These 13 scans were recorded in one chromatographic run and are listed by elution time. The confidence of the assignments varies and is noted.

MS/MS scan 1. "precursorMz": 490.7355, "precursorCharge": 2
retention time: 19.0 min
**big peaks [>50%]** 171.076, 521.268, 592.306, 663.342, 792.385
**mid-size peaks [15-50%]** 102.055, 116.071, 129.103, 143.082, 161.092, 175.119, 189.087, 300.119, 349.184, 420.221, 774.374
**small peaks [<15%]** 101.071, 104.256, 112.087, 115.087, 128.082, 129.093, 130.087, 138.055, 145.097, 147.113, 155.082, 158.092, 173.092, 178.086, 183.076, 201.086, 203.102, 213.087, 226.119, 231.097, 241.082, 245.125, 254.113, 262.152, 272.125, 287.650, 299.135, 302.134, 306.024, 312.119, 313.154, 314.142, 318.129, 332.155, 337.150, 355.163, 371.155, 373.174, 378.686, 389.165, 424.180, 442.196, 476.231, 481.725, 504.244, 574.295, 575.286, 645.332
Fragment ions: 112.087 imm R-NH3, 115.087 internal-AA-CO, 143.082 internal-AA, 145.097 internal-AT-CO, 155.082 internal-AT-H2O, 158.092 y1-NH3, 161.092 a2, 171.076 b2-H2O, 173.092 internal-AT, 175.119 y1, 189.087 b2, 201.086 internal-Q(deam)A, 203.102 internal-TQ(deam)-CO, 213.087 internal-TQ(deam)-H2O, 231.097 internal-TQ(deam), 245.125 y2-NH3, 262.152 y2, 272.125 internal-Q(deam)AA, 287.650 y6-H2O^2, 300.119 b3-H2O, 302.134 internal-TQ(deam)A, 318.129 b3, 332.155 y3-NH3, 349.184 y3, 371.155 b4-H2O, 373.174 internal-TQ(deam)AA, 389.165 b4, 420.221 y4, 442.196 b5-H2O, 504.244 y5-NH3, 521.268 y5, 574.295 y6-H2O, 592.306 y6, 645.332 y7-H2O, 663.342 y7, 774.374 y8-H2O, 792.385 y8
Putative peptide: STQ(deam)AATASSR, 0.99
Protein: Glycine amidinotransferase, mitochondrial (GATM, P50440)

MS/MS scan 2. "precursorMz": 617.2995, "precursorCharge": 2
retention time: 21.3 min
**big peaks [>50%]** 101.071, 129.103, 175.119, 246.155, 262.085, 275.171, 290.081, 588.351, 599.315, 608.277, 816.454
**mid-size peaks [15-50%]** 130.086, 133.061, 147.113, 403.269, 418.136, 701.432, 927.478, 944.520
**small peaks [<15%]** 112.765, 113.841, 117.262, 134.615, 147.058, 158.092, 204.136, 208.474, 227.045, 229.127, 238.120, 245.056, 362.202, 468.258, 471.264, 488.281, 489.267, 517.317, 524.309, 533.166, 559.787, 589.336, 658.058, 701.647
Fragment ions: none
Putative peptide: no reliable match

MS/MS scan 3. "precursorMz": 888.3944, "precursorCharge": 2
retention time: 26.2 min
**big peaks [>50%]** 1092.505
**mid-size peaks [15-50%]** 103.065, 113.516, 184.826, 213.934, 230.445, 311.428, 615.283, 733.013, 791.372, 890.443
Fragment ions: none
Putative peptide: no peptide assigned

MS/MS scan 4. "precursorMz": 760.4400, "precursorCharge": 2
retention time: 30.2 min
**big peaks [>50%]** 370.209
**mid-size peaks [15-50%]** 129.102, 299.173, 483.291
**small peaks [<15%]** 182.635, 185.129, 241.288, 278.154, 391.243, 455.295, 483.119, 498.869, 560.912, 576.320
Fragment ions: none
Putative peptide: unknown

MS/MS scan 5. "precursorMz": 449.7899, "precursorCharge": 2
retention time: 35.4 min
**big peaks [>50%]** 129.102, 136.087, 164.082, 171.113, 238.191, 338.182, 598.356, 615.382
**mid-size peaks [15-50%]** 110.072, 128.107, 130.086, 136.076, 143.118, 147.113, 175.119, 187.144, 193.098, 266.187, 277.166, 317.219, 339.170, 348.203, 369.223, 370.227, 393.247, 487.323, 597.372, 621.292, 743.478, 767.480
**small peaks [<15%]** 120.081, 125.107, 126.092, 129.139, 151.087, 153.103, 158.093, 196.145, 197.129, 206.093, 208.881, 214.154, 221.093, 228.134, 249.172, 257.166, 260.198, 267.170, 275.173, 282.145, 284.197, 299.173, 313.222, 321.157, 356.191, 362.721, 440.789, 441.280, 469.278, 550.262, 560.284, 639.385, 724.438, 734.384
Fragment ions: 128.107 a1, 129.102 y1-H2O, 130.086 y1-NH3, 147.113 y1, 228.134 internal-GLG, 260.198 y2, 266.187 b2-H2O, 267.170 b2-NH3, 284.197 b2, 299.173 internal-QGL, 317.219 y3, 356.191 internal-QGLG, 440.789 precursor-H2O^2, 441.280 precursor-NH3^2, 469.278 b4, 487.323 y5, 598.356 y6-NH3, 615.382 y6, 639.385 b6, 743.478 y7
Putative peptide: (ac)-IKQGLGLK, 0.85; else none of these, 0.15
Protein: Argininosuccinate synthase (ASS1, P00966)

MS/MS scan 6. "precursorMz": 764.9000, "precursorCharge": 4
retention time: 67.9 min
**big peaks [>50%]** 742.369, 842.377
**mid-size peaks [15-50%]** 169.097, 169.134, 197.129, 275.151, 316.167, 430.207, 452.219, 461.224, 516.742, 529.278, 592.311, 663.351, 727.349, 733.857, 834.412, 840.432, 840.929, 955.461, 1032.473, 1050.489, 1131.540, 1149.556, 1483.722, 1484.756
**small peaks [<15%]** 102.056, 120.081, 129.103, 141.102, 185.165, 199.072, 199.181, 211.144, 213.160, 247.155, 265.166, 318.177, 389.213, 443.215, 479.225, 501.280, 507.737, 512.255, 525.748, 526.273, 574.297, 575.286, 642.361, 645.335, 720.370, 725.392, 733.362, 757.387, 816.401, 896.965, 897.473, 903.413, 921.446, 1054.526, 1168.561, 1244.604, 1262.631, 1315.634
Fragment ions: none
Putative peptide: no reliable match

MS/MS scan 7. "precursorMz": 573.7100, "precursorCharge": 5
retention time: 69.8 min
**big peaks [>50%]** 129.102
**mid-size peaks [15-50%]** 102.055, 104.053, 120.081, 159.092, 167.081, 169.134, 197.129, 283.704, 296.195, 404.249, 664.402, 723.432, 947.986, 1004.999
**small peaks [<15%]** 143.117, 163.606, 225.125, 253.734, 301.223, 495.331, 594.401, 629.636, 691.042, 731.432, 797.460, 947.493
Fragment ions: 102.055 imm E, 104.053 imm M, 120.081 imm F, 129.102 y1-H2O, 143.117 a2, 159.092 imm W, 169.134 internal-PV-CO, 197.129 internal-PV, 296.195 internal-PVV, 404.249 y3, 495.331 b5, 594.401 b6, 664.402 y5, 723.432 b7, 731.432 y11^2, 947.493 y15^2, 1004.999 y16^2
Putative peptide: VAKPVVEMDGDEMTRIIWQFIKEK selected as M+2, 0.90
Protein: Isocitrate dehydrogenase [NADP], mitochondrial (IDH2, P48735)

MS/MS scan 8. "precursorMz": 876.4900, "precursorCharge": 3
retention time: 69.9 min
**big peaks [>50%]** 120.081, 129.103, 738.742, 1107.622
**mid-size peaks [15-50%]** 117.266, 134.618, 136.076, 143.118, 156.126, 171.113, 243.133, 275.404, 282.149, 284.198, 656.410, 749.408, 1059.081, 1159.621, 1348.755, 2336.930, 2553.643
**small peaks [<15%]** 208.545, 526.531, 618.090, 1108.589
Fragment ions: 143.118 a2, 171.113 b2, 284.198 b3, 749.408 y7, 1059.081 y20^2, 1107.622 y21^2, 1348.755 y12
Putative peptide: GLLEPPSLAEASLMQLKVTALTSTR selected as M+1, 0.90
Protein: Hydroxyproline dehydrogenase (PRODH2, Q9UF12)

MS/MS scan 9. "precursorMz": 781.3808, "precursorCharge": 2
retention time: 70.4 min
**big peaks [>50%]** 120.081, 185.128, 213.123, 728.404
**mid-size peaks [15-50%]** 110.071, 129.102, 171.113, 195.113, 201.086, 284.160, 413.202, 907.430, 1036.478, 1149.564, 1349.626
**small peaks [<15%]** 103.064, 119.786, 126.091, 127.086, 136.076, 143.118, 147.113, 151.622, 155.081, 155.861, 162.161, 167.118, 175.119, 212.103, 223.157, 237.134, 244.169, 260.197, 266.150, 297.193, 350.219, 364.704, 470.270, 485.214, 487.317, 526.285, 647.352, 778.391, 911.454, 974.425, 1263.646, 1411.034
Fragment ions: 129.102 y1-H2O, 143.118 internal-VA-CO, 147.113 y1, 171.113 internal-VA, 185.128 a2, 195.113 b2-H2O, 201.086 internal-AE, 213.123 b2, 260.197 y2, 266.150 b3-H2O, 284.160 b3, 413.202 b4, 487.317 y4, 526.285 b5, 647.352 y5, 778.391 y6, 907.430 y7, 1036.478 y8, 1149.564 y9, 1349.626 y11
Putative peptide: (ac)-AVAEIEEMC(cam)NILK, 0.85; else none of these, 0.15
Protein: Glycine amidinotransferase, mitochondrial (GATM, P50440)

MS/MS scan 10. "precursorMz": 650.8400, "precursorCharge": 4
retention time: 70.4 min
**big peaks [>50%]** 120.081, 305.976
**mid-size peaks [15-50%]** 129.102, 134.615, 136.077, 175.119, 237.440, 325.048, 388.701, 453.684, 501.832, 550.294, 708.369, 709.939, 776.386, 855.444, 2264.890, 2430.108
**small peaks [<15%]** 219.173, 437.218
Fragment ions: 120.081 imm F, 175.119 y1, 388.701 y6^2, 437.218 y3, 550.294 y4, 708.369 b6, 776.386 y6, 855.444 b7
Putative peptide: GLFKDFFPETGTKIELPELFDR selected as M+1, 0.90
Protein: Tyrosine--tRNA ligase, mitochondrial (YARS2, Q9Y2Z4)

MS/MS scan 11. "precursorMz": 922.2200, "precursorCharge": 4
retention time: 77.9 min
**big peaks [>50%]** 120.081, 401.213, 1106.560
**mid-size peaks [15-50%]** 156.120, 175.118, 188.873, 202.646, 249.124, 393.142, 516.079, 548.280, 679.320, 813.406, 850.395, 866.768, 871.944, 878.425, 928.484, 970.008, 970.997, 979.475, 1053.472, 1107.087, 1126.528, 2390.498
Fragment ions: 120.081 imm F, 175.118 y1, 249.124 internal-FT, 393.142 b3, 401.213 y3, 548.280 y4, 679.320 y5, 813.406 b15-H2O^2, 871.944 b16^2, 878.425 y7, 928.484 b17^2, 970.008 b18-H2O^2, 1106.560 b21^2, 1126.528 y9
Putative peptide: DYNVDHPLVPHGLSVVLTSPAVFTFTAQMFPER selected as M+1, 0.90
Protein: Hydroxyacid-oxoacid transhydrogenase, mitochondrial (ADHFE1, Q8IWW8)

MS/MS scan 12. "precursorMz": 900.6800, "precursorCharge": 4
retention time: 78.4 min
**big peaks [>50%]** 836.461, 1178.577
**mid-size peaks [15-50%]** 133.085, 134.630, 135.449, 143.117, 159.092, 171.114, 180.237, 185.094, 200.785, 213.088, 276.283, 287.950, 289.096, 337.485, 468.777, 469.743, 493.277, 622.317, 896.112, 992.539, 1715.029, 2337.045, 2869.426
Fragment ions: 143.117 a2, 159.092 imm W, 171.114 b2, 493.277 y4, 622.317 y5, 836.461 y7, 992.539 y9
Putative peptide: VAPDVDFKAFEEQLQSWC(cam)QAAGEGVTLEFAQK selected as M+1, 0.30; else VAPDVDFKAFEEQLQ(deam)SWC(cam)QAAGEGVTLEFAQK, 0.10; else VAPDVDFKAFEEQLQSWC(cam)Q(deam)AAGEGVTLEFAQK, 0.10; else VAPDVDFKAFEEQ(deam)LQSWC(cam)QAAGEGVTLEFAQK, 0.10; else none of these, 0.40
Deamidation and a 13C precursor both add about 1 Da.

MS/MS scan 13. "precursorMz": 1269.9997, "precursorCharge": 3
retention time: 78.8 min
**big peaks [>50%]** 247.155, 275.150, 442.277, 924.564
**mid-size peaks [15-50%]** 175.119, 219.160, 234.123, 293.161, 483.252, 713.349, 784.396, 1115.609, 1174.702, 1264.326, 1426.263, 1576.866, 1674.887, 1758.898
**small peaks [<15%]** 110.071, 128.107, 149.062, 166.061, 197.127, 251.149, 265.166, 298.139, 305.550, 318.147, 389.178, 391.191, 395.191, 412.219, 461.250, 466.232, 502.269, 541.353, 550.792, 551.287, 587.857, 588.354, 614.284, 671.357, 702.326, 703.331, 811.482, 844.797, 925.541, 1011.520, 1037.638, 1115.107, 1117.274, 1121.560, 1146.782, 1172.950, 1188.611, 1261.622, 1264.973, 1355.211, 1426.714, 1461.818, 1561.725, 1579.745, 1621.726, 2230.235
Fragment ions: 110.071 imm H, 128.107 a1, 175.119 y1, 197.127 internal-VP, 251.149 internal-HI, 265.166 a2, 275.150 b2-H2O, 293.161 b2, 298.139 internal-APE, 395.191 internal-PAPE, 412.219 internal-PSVQ, 442.277 y4, 461.250 b4, 466.232 internal-PAPEA, 541.353 y5, 550.792 b11^2, 587.857 y11^2, 588.354 y11^2 M+1, 811.482 y8, 924.564 y9, 1011.520 b10-H2O, 1037.638 y10, 1115.107 y22^2, 1115.609 y22^2 M+1, 1174.702 y11, 1264.326 precursor-NH3^3, 1561.725 b15-H2O, 1576.866 y15, 1579.745 b15, 1674.887 b33-H2O^2
Putative peptide: (ac)-LHPAPEATVAATC(cam)AFPSVQAAVDSTVHILQAAVPVAR, 0.30; else none of these, 0.70

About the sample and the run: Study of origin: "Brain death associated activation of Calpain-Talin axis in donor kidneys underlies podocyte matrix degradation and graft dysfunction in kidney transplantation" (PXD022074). The sample originates from Homo sapiens. Sample details: run type: fraction series; material: kidney cortex biopsy, pooled; fraction: gel slice 14. Proteolysis: trypsin. MS instrument: Q Exactive HF.